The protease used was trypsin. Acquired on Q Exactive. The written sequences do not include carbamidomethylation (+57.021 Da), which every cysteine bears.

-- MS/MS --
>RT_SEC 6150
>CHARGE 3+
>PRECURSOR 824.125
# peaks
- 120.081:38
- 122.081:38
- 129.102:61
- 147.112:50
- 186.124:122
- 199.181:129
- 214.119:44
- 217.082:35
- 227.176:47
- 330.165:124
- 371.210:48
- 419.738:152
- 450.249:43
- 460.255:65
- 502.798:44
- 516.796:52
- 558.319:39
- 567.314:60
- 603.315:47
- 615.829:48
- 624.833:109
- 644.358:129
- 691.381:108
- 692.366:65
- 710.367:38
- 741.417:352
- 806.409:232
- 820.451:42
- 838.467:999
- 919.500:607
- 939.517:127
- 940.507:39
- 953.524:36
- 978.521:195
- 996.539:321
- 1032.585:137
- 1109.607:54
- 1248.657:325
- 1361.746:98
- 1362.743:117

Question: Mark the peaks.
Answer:
  147.112 y1 +K
  644.358 y6
  741.417 y7 +P
  371.210 y7^2+
  838.467 y8 +P
  419.738 y8^2+
  939.517 y9 +T
  996.539 y10 +G
  1109.607 y11 +L
  214.119 b2 +NV
  450.249 b4 +VH
  691.381 b6 +QL
  806.409 b7 +D
  919.500 b8 +L
  460.255 b8^2+
  1032.585 b9 +I
  516.796 b9^2+
  567.314 b10^2+ +T
  1248.657 b11 +D
  624.833 b11^2+
  1361.746 b12 +L
  129.102 y1-H2O
  820.451 y8-H2O
  978.521 y10-H2O
  558.319 b10-H2O^2+
  615.829 b11-H2O^2+
  953.524 b18-H2O^2+
  186.124 a2
  199.181 internal-LI-CO
  217.082 internal-TD
  227.176 internal-LI
  330.165 internal-ITD
  1362.743 b12 13C

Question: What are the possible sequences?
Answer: NVVHQLDLITDLLGTPPPETVAK (confidence 99%)

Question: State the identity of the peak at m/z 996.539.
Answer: m/z 996.539 is assigned as y10, that is, the last 10 residues (GTPPPETVAK), charge 1+.

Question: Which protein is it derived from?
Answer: mitogen-activated protein kinase (MAPK16, F8UFC5), residues 308 to 330.

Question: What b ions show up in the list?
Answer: b2, b4, b6, b7, b8, b9, b10, b11 and b12.

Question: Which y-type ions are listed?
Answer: y1, y6, y7, y8, y9, y10 and y11.